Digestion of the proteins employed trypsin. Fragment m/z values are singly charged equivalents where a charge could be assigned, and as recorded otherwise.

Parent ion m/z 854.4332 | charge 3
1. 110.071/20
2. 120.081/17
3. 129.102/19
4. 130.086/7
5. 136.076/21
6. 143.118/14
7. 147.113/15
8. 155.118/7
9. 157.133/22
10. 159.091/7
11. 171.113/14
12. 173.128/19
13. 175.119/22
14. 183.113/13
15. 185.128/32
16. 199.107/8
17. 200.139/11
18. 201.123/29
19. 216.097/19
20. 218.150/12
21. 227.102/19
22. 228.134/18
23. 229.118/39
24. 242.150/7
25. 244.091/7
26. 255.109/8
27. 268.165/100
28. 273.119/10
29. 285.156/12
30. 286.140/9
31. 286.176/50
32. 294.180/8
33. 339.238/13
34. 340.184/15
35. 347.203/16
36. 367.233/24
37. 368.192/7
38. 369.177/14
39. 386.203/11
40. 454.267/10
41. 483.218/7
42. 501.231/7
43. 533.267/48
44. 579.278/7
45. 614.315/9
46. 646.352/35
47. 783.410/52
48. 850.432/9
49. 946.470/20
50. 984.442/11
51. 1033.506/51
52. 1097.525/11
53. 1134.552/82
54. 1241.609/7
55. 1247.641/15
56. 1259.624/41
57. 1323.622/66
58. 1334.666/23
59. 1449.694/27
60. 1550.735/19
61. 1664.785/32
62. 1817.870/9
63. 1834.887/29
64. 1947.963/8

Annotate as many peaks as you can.
175.12 y1
347.20 y3
533.27 y5
646.35 y6
783.41 y7
946.47 y8
1033.51 y9
1134.55 y10
1247.64 y11
1334.67 y12
1449.69 y13
1550.74 y14
1664.79 y15
1834.89 y17
1947.96 y18
229.12 b2
614.32 b6
1817.87 y17-NH3
201.12 a2
143.12 internal-LG-CO
171.11 internal-LG
200.14 internal-NL-CO
216.10 internal-TN
228.13 internal-NL
255.11 internal-GTN-H2O
273.12 internal-GTN
285.16 internal-NLG
286.14 internal-DLG
386.20 internal-LGTN
110.07 immonium H
136.08 immonium Y

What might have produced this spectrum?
{"IDLGTNLGLNTDSITSYHLGEATR": "high"}